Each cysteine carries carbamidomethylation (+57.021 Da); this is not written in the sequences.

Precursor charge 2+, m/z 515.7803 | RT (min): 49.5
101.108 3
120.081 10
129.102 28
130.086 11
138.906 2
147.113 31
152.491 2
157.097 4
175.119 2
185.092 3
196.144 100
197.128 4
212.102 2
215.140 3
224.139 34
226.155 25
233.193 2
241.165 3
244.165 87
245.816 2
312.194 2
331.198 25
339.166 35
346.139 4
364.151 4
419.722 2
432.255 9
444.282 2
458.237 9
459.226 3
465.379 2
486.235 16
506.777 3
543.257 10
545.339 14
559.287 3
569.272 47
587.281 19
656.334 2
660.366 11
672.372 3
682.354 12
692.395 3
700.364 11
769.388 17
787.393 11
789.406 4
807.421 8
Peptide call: TGKQDGLSPK
Confidence in the match: high
Modified residues: none; Formula: C43H75N13O16; Calculated monoisotopic mass: 1029.5455 Da; Precursor error: +0.6 ppm; Cleavages seen: 4 of 9; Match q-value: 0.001; Protein match: SH3 and PX domain-containing protein 2B (SH3PXD2B, A1X283); Species: Homo sapiens; Precursor neutral mass: 1029.546 Da
Fragment annotation: immonium K (101.11); y1-H2O (129.10); y1-NH3 (130.09); y1 (147.11); int. SP-CO (157.10); int. SP (185.09); y2-H2O (226.16); y2 (244.17); y3 (331.20); y4 (444.28); precursor-H2O++ (506.78); a6 (559.29); b6-H2O (569.27); b6 (587.28); a7 (672.37); b7-H2O (682.35); b7 (700.36); b8-H2O (769.39); b8 (787.39)

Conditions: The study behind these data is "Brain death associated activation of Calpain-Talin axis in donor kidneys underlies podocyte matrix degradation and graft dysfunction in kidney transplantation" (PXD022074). In terms of species, the sample is from Homo sapiens. Sample details: run type: fraction series; material: kidney cortex biopsy, pooled; fraction: gel slice 02. Digestion: trypsin. Analysis was carried out on Q Exactive HF.